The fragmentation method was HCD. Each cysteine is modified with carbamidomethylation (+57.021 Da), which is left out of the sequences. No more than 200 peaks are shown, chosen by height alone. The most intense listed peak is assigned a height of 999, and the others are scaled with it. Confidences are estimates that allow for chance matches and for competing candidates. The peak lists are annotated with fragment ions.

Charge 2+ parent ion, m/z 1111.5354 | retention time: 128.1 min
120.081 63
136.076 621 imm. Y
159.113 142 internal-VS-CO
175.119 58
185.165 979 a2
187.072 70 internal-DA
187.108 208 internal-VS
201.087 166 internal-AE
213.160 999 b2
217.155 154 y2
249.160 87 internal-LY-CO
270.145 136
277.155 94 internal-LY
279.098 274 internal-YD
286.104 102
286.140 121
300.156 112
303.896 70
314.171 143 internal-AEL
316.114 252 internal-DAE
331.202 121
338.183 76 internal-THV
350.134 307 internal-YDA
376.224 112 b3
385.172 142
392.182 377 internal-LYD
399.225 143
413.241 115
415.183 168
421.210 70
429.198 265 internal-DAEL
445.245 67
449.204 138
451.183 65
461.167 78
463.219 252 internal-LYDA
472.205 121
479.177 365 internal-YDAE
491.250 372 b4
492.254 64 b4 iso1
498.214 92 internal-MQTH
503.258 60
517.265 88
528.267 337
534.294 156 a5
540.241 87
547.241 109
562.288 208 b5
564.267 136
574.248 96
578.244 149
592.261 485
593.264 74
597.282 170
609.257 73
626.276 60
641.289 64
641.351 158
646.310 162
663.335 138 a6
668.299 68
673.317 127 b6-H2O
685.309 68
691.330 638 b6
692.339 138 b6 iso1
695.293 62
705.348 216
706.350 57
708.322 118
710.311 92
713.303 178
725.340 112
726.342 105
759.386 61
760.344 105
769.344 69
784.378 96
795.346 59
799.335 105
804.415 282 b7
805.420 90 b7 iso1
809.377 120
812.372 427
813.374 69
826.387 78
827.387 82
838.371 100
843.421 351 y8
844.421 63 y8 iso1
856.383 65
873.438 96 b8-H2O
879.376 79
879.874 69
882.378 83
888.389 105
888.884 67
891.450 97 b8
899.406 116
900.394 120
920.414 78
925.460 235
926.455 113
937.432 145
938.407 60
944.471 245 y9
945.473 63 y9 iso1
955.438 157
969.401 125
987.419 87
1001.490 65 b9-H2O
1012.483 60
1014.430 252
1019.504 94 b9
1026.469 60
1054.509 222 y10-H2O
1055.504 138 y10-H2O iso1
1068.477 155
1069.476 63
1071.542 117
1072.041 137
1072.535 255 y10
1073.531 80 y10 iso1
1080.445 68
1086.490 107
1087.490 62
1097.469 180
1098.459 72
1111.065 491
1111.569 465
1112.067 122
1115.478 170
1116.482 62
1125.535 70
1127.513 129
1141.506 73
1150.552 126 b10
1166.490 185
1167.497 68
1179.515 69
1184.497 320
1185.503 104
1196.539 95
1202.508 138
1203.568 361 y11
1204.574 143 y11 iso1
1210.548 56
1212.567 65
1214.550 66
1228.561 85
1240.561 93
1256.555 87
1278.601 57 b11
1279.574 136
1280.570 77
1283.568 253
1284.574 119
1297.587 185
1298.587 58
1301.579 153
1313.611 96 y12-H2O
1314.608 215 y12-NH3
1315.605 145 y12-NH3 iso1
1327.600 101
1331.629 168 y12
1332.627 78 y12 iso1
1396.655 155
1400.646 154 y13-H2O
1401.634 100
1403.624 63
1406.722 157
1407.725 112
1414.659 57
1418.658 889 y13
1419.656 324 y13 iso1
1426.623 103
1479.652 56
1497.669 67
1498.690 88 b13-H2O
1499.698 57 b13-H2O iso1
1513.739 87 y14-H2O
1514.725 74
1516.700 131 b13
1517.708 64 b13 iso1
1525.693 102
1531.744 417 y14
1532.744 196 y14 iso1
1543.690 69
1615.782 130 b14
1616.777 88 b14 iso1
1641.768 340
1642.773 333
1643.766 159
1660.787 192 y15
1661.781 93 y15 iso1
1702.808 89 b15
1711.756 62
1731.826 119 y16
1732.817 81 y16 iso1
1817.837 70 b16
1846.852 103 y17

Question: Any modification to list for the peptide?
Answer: No, none to report.

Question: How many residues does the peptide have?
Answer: It contains 20 residues.

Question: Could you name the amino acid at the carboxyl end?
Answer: Valine, i.e. V.

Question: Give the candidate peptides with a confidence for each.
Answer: VLYDAELSQMQTHVSDTSVV - very strong

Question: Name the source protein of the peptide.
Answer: Keratin, type II cytoskeletal 4 (KRT4, P19013), residues 274 to 293.

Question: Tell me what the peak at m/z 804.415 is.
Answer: Ion: b7. m/z: 804.415. Corresponds to the first 7 residues (VLYDAEL), charge 1+.

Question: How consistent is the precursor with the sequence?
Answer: The deviation from the calculated m/z of 1111.5359 is -0.5 ppm.

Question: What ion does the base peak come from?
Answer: The peak at m/z 213.160 comes from b2, that is, the first 2 residues (VL), charge 1+.